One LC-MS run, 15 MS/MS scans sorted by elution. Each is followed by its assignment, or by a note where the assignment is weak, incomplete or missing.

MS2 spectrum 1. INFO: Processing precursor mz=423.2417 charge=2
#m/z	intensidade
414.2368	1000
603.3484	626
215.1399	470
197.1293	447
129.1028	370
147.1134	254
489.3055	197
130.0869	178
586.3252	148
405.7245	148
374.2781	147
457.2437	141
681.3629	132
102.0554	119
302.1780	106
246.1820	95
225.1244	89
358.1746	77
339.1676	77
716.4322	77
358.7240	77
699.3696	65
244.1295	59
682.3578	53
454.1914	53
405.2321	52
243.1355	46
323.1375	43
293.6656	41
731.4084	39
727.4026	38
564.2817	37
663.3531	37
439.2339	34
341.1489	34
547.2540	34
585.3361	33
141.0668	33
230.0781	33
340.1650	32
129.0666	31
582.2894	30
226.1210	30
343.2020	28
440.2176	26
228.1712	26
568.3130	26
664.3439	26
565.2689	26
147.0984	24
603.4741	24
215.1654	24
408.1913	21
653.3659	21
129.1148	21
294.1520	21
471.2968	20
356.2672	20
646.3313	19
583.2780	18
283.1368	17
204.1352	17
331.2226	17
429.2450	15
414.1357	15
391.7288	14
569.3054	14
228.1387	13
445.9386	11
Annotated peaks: p-H2O²⁺ 414.2368; y5 603.3484; a2 215.1399; y1-H2O 129.1028; y1 147.1134; y4 489.3055; y1-NH3 130.0869; y5-NH3 586.3252; y3 374.2781; internal NDKV 457.2437; b6-H2O 681.3629; a1 102.0554; y5²⁺ 302.1780; y2 246.1820; b2-H2O 225.1244; internal NDK 358.1746; b3-H2O 339.1676; y6 716.4322; y6²⁺ 358.7240; b6 699.3696; internal DK 244.1295; b4-H2O 454.1914; b2 243.1355; y5-NH3²⁺ 293.6656; y5-H2O 585.3361; internal ND 230.0781; b5-H2O 582.2894; internal DKV 343.2020; y2-H2O 228.1712; y4-H2O 471.2968; y3-H2O 356.2672; b5-NH3 583.2780
Sequence: ELNDKVK
Posterior probability: 95%
Precursor error: +4.0 ppm; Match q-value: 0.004; Stretches of unproven order: none

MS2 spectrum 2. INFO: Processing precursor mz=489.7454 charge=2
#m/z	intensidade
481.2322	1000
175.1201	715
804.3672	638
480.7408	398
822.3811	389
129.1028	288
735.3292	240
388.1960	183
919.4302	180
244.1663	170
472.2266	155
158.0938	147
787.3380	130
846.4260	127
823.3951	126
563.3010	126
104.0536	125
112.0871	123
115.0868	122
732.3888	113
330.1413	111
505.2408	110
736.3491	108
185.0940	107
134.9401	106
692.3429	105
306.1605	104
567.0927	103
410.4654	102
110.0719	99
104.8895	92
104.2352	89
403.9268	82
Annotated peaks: no ion series assigned
Sequence: unassigned

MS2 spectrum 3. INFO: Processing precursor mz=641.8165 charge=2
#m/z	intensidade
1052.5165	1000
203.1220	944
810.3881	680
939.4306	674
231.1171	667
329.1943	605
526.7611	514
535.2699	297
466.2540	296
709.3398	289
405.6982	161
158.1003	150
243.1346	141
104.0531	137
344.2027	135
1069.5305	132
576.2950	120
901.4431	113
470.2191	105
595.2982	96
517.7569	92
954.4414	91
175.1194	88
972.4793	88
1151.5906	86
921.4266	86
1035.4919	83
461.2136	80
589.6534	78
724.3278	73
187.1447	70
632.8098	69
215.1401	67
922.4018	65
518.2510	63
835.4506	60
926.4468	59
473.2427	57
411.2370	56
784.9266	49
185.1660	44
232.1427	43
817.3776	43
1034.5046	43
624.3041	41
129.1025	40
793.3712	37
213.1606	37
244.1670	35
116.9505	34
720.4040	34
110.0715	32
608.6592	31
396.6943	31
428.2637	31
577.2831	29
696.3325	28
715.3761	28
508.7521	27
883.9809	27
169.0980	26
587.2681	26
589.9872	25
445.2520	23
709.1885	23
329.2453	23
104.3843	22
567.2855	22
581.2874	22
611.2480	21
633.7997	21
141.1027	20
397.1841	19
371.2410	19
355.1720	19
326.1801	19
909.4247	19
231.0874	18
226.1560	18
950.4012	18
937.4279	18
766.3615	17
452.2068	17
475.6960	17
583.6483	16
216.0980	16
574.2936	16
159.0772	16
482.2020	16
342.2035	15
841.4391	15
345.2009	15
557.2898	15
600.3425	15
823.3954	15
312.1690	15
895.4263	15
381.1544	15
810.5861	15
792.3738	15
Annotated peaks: y9 1052.5165; a2 203.1220; y7 810.3881; y8 939.4306; b2 231.1171; y3 329.1943; y9²⁺ 526.7611; y4 466.2540; y6 709.3398; y7²⁺ 405.6982; internal LE 243.1346; immonium M 104.0531; b3 344.2027; y10²⁺ 576.2950; y8²⁺ 470.2191; y5 595.2982; y9-H2O²⁺ 517.7569; b8 954.4414; y1 175.1194; y10 1151.5906; y8-H2O 921.4266; y9-NH3 1035.4919; y8-H2O²⁺ 461.2136; p-H2O²⁺ 632.8098; internal LE-CO 215.1401; y8-NH3 922.4018; y9-NH3²⁺ 518.2510; a8 926.4468; b4 473.2427; internal VL-CO 185.1660; y2 232.1427; b7 817.3776; y9-H2O 1034.5046; internal VL 213.1606; immonium H 110.0715; y7-H2O²⁺ 396.6943; y5-H2O 577.2831; a4 445.2520; y10-H2O²⁺ 567.2855; y7-NH3²⁺ 397.1841; y6²⁺ 355.1720; internal TN 216.0980; b5 574.2936; internal TNEH 482.2020; internal VLE 342.2035; y3-NH3 312.1690; internal NEH 381.1544; y7-H2O 792.3738
Sequence: MVLETNEHPGR
Posterior probability: 99%
Precursor error: +3.8 ppm; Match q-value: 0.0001; Stretches of unproven order: none

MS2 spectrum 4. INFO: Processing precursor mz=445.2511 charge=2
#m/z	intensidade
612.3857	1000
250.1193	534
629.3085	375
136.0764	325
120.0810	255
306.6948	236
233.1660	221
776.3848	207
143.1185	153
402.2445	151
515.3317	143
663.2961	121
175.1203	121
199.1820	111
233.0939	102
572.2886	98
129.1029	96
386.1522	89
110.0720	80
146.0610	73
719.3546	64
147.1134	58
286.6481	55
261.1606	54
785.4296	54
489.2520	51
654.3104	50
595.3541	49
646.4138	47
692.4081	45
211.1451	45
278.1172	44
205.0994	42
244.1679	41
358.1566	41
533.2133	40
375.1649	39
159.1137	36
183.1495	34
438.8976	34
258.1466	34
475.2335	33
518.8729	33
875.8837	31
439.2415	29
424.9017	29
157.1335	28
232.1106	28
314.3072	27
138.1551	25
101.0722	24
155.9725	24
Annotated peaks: y5 612.3857; a2 250.1193; immonium Y 136.0764; y5²⁺ 306.6948; y3 402.2445; y4 515.3317; y1 175.1203; y5-NH3 595.3541; internal PL 211.1451; b2 278.1172; b3 375.1649; internal PL-CO 183.1495; immonium Q 101.0722
Sequence: NYPLVQR
Posterior probability: 35%
Other candidates: another sequence or form - 65%

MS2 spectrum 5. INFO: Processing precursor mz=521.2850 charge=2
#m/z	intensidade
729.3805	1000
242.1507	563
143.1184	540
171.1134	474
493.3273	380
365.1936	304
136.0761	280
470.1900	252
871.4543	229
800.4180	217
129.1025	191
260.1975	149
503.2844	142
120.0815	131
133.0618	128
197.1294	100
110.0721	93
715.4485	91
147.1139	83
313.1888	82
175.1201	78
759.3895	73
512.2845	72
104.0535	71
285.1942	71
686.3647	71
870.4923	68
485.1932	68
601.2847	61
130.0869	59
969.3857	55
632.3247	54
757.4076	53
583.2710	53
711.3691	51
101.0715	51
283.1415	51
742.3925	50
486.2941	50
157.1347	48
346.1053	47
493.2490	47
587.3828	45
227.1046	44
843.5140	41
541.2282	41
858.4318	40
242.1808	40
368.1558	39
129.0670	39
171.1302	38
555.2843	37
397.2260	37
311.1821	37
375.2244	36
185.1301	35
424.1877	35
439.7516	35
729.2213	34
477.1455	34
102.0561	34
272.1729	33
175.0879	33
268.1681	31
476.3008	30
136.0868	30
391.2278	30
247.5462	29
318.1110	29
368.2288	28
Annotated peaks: y7 729.3805; b3 242.1507; a2 143.1184; b2 171.1134; y7²⁺ 365.1936; internal PEGAD 470.1900; y9 871.4543; y8 800.4180; y1-H2O 129.1025; y2 260.1975; y5 503.2844; y1 147.1139; b4 313.1888; a4 285.1942; y1-NH3 130.0869; y6 632.3247; internal PEGADL 583.2710; y7-H2O 711.3691; internal GA-CO 101.0715; internal LA-CO 157.1347; internal PE 227.1046; internal GA 129.0670; y3 375.2244; internal LA 185.1301; immonium E 102.0561
Sequence: GLAAPEGADLK
Posterior probability: 99%
Precursor error: +5.0 ppm; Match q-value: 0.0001; Stretches of unproven order: G1-L2, G7-A8

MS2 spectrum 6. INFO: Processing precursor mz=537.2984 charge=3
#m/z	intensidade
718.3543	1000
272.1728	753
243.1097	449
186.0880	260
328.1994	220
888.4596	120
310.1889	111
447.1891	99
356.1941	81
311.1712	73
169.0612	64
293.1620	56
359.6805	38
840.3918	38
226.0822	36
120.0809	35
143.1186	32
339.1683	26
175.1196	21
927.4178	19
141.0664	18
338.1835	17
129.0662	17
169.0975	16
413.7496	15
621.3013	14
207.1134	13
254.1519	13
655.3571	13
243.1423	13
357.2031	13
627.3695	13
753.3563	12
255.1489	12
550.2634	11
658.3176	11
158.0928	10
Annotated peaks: y6 718.3543; y2 272.1728; internal GQG 243.1097; internal GQ 186.0880; y8 888.4596; internal PAYD 447.1891; internal K(ac)GQ 356.1941; y6²⁺ 359.6805; immonium K(ac) 143.1186; y1 175.1196; internal PA 169.0975; y5 621.3013; y2-NH3 255.1489; y4 550.2634; y1-NH3 158.0928
Sequence: VPAVK(ac)GQGIPAYDPR
Posterior probability: 80%
Other candidates: (ac)-VPAVKGQGIPAYDPR - 5%

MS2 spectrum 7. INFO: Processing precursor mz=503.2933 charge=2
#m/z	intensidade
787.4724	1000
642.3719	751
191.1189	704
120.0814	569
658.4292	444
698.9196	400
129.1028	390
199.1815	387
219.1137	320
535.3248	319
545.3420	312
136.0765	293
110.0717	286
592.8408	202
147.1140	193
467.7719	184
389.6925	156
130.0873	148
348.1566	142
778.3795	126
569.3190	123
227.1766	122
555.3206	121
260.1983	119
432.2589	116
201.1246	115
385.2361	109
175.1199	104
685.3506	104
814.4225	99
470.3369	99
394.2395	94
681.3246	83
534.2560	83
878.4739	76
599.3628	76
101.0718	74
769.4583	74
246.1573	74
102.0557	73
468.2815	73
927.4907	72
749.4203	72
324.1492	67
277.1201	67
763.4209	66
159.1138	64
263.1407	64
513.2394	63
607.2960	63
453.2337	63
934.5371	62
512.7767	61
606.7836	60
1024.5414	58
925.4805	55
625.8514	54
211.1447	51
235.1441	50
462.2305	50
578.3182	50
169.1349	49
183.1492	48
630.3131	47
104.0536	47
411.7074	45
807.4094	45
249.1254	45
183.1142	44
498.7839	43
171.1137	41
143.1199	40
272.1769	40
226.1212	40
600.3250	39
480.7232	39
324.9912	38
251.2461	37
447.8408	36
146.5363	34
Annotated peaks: y6 787.4724; a2 191.1189; immonium F 120.0814; y5 658.4292; y1-H2O 129.1028; b2 219.1137; y4 545.3420; y1 147.1140; y7²⁺ 467.7719; y1-NH3 130.0873; b3 348.1566; y3 432.2589; y6-H2O²⁺ 385.2361; y6²⁺ 394.2395; y6-H2O 769.4583; immonium E 102.0557; y7 934.5371
Sequence: AFEIIREK
Posterior probability: 99%
Precursor error: +6.5 ppm; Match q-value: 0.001; Stretches of unproven order: R6-E7

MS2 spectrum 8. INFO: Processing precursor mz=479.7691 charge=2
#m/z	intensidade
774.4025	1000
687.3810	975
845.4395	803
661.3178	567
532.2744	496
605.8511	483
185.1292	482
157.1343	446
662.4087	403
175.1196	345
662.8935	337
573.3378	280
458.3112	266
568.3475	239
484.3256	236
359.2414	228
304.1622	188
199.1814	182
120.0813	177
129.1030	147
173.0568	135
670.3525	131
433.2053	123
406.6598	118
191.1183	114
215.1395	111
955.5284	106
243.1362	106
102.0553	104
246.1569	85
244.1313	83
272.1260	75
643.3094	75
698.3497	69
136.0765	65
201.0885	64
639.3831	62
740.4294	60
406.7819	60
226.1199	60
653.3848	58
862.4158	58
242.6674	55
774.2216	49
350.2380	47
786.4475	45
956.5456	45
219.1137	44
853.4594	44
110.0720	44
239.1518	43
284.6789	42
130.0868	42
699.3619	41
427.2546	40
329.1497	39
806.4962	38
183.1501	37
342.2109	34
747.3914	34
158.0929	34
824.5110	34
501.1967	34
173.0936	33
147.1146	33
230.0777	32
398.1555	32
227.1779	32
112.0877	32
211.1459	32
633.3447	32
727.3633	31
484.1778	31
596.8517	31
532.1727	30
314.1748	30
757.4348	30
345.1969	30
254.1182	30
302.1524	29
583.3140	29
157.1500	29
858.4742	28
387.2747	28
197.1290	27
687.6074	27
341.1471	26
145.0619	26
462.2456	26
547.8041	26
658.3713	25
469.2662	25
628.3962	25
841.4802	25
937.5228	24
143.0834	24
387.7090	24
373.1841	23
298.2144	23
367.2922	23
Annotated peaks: y6 774.4025; y7 845.4395; y5 661.3178; y4 532.2744; b2 185.1292; a2 157.1343; y1 175.1196; y2 304.1622; y3 433.2053; immonium E 102.0553; y5-H2O 643.3094; b4 427.2546; y1-NH3 158.0929; immonium R-NH3 112.0877; internal ALE 314.1748; y6²⁺ 387.7090; b3 298.2144
Sequence: IALEVEER
Posterior probability: 90%
Precursor error: +11.0 ppm; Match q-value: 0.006; Stretches of unproven order: none
Likely interfering peptide: ILVRPSGTEPLVR [z=3] - b2 227.1779; y3 387.2747; y4 484.3256; y8 858.4742; y9 955.5284

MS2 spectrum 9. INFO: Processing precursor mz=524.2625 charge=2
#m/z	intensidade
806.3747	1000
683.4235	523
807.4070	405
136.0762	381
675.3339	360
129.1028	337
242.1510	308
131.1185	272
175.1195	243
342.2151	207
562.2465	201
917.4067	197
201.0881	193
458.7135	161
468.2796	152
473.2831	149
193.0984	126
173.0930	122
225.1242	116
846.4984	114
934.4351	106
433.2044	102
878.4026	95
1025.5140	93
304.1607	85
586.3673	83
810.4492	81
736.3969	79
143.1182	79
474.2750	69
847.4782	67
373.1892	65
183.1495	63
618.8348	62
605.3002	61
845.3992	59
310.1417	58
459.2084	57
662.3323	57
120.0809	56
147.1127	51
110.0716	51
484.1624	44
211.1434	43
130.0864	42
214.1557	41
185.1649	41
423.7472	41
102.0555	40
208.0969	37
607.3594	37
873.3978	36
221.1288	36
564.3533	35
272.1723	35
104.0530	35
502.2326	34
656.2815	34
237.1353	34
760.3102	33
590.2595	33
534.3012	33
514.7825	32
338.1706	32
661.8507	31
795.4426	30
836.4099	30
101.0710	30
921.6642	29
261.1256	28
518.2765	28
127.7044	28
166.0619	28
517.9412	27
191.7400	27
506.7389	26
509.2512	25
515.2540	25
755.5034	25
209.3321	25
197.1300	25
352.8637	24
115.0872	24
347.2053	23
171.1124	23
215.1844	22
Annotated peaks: y6 806.3747; y5 675.3339; b2 242.1510; y1 175.1195; y4 562.2465; y7-NH3 917.4067; y7-H2O²⁺ 458.7135; b2-NH3 225.1242; y7 934.4351; y3 433.2044; y2 304.1607; b3 373.1892; y7-NH3²⁺ 459.2084; a2 214.1557; immonium E 102.0555; b7 873.3978; immonium M 104.0530; internal QMLE 502.2326; y5²⁺ 338.1706; immonium Q 101.0710; p-H2O²⁺ 515.2540
Sequence: LQMLEEER
Posterior probability: 99%
Precursor error: +3.6 ppm; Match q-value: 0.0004; Stretches of unproven order: none

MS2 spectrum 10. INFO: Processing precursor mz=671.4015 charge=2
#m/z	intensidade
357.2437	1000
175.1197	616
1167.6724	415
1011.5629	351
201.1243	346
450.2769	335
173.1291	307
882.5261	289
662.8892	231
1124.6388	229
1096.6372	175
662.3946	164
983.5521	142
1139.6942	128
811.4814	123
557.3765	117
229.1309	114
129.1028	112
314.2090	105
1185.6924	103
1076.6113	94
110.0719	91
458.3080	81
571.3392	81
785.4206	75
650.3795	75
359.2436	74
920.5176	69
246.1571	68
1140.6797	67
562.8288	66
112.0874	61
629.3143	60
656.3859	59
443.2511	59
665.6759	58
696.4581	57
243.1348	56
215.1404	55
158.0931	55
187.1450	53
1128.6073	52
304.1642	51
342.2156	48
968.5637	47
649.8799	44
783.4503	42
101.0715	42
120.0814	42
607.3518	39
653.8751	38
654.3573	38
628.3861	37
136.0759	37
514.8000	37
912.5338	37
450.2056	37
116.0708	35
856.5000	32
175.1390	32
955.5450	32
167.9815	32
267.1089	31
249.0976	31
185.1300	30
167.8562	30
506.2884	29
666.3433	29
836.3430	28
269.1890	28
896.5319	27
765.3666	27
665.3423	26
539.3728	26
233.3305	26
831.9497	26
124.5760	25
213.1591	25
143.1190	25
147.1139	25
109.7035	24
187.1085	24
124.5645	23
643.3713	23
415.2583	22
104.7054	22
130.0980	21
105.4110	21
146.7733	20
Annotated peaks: no ion series assigned
Sequence: unknown

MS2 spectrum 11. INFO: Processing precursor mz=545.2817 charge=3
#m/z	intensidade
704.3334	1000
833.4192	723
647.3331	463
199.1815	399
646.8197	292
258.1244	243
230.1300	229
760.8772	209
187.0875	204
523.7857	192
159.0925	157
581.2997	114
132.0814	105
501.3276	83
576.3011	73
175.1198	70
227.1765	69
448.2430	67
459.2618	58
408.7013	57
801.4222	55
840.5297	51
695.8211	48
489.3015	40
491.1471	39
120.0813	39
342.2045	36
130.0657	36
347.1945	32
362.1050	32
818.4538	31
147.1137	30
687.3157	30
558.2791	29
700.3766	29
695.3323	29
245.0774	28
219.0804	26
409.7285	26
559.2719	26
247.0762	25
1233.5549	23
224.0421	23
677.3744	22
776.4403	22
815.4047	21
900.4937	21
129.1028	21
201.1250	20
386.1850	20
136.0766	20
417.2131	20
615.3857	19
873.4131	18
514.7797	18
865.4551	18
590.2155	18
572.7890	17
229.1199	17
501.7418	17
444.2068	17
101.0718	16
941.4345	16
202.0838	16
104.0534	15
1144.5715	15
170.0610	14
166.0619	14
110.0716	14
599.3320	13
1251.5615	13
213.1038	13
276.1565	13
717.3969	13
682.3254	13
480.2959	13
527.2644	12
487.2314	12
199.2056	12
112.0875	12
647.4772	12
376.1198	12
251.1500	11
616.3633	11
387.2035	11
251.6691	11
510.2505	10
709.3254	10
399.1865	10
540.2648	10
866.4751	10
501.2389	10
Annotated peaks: y12²⁺ 704.3334; a2 199.1815; y11²⁺ 646.8197; y13²⁺ 760.8772; y9²⁺ 523.7857; y10²⁺ 581.2997; y4 501.3276; y1 175.1198; b2 227.1765; y8²⁺ 459.2618; y7-NH3 801.4222; y12-NH3²⁺ 695.8211; internal DMDE 491.1471; b3 342.2045; internal DMD 362.1050; y7 818.4538; y6-NH3 700.3766; y12-H2O²⁺ 695.3323; internal DE 245.0774; internal DM-CO 219.0804; y7²⁺ 409.7285; internal DM 247.0762; y8-NH3 900.4937; internal VT 201.1250; y9-H2O²⁺ 514.7797; y10-NH3²⁺ 572.7890; internal ID 229.1199; immonium M 104.0534; y10-NH3 1144.5715; y5-NH3 599.3320; y6 717.3969; immonium R-NH3 112.0875; internal MDE 376.1198
Sequence: LIDMDEVTTDAVRR
Posterior probability: 90%
Other candidates: LIDMDEVTSEAVRR - 10%
Precursor error: +5.6 ppm; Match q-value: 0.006; Stretches of unproven order: T9-D10, A11-R13

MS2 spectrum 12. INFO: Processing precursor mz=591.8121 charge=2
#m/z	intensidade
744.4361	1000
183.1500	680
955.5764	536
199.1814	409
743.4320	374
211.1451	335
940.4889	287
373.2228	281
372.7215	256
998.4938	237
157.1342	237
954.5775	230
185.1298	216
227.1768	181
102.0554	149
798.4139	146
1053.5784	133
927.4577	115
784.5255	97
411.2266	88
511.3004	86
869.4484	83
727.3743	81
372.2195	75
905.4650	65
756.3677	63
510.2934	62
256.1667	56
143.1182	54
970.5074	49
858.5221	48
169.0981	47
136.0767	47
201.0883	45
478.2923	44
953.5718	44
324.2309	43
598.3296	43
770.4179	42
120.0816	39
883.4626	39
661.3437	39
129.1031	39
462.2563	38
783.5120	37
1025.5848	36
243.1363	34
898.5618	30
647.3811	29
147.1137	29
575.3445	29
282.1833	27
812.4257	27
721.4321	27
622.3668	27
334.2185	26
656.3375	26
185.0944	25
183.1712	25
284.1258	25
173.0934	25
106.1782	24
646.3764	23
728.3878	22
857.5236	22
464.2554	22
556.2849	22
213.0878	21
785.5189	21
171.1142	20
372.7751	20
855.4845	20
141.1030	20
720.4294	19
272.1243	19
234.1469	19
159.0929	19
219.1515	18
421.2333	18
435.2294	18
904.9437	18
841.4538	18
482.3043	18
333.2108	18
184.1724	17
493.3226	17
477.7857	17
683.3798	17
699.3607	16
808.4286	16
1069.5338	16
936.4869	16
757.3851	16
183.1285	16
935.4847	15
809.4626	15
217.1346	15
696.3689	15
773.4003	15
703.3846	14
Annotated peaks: no ion series assigned
Sequence: none found
Several fragments fit a peptide of similar m/z: ILPIPAIEVSK [z=2] - y1 147.1137; b2 227.1768; y2 234.1469; b3 324.2309; y3 333.2108; y4 462.2563; y6 646.3764; y7 743.4320; y9 953.5718

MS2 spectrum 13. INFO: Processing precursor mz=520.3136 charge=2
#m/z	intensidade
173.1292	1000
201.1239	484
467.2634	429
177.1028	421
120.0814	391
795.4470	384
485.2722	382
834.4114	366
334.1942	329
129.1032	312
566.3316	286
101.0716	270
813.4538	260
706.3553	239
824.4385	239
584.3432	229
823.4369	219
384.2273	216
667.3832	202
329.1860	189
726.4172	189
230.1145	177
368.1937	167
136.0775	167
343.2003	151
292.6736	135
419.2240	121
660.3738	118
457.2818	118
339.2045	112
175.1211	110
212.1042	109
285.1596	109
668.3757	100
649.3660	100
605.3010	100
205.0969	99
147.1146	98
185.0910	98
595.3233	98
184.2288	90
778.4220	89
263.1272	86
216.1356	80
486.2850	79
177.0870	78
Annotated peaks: no ion series assigned
Sequence: unknown

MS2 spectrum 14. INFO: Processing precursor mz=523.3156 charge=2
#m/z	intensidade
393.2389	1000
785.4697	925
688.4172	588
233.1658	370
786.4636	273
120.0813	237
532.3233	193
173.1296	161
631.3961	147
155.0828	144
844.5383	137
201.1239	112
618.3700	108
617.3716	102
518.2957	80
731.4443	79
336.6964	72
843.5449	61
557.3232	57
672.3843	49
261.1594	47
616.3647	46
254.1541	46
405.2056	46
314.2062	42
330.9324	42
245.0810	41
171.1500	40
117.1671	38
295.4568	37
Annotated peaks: no ion series assigned
Sequence: not identified

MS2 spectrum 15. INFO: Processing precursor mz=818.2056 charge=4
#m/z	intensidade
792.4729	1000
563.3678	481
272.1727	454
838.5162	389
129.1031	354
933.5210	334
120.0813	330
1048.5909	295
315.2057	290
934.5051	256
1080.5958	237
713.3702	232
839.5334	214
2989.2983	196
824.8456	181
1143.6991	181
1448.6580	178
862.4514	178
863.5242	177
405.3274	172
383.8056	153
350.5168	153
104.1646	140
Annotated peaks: y7 792.4729; b5 563.3678; y2 272.1727; b9 933.5210; immonium F 120.0813; y10 1048.5909; b10 1080.5958; b13²⁺ 713.3702; y8 863.5242
Sequence: RPVPIPGSEFVMDVDTVVVAIGQAPNPLVPR
Posterior probability: 90%
Precursor error: +8.9 ppm; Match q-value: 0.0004; Stretches of unproven order: R1-I5, P6-E9, V11-D13, V14-I21, G22-Q23, P25-V29, P30-R31

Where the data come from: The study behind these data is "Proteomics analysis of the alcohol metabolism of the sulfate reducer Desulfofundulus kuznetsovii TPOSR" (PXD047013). Organism of origin: Desulfofundulus sp. TPOSR. Sample conditions: strain: TPOSR (DSM 110707); genome: GCF_011393055.1; material: cells; treatment: lactate (20 mM) as electron donor; time: mid-exponential phase. Protein digestion was performed with trypsin. Acquisition: HCD on Orbitrap Exploris 480.